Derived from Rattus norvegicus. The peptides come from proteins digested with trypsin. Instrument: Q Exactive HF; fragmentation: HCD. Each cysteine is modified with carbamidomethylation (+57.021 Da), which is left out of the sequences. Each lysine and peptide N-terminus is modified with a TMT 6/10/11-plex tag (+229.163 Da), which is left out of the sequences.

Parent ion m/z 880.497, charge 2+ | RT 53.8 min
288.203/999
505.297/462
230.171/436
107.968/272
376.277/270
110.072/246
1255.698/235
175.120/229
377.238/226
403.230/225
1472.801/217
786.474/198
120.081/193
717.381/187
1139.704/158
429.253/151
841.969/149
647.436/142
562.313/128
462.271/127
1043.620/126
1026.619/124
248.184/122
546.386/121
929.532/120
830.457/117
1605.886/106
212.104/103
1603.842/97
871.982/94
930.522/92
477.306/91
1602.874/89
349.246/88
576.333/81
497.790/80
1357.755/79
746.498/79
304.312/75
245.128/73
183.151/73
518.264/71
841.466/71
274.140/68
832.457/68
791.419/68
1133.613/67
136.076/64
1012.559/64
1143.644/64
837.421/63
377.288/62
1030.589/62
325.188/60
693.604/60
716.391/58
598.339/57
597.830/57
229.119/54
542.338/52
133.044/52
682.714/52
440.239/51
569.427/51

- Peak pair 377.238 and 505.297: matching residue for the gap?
  The peaks are 128.059 apart, matching glutamine (Q) with residue mass 128.059.

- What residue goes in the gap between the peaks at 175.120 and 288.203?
  A gap of 113.083 fits leucine or isoleucine (L/I), residue mass 113.084.

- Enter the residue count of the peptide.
  13 residues long.

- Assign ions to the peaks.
  288.203 (y2); 505.297 (b2); 230.171 (intact tag); 1255.698 (y11); 175.120 (y1); 377.238 (b1); 403.230 (y3); 1472.801 (b11); 120.081 (imm(F)); 717.381 (b4); 1043.620 (y9); 929.532 (b6); 830.457 (b5); 871.982 (prec-NH3^2); 930.522 (y8); 477.306 (a2); 349.246 (a1); 1357.755 (b10); 518.264 (y4); 1012.559 (b7-H2O); 1143.644 (b8); 1030.589 (b7); 229.119 (internal DL)

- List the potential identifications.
  FQPDLVTIVDDLR (high, 99%)

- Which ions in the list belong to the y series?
  y1, y2, y3, y4, y8, y9 and y11.

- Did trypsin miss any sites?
  No missed cleavages.

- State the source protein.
  ubiquitinyl hydrolase 1 (Usp24, A0A8I6A2B7), residues 372 to 384.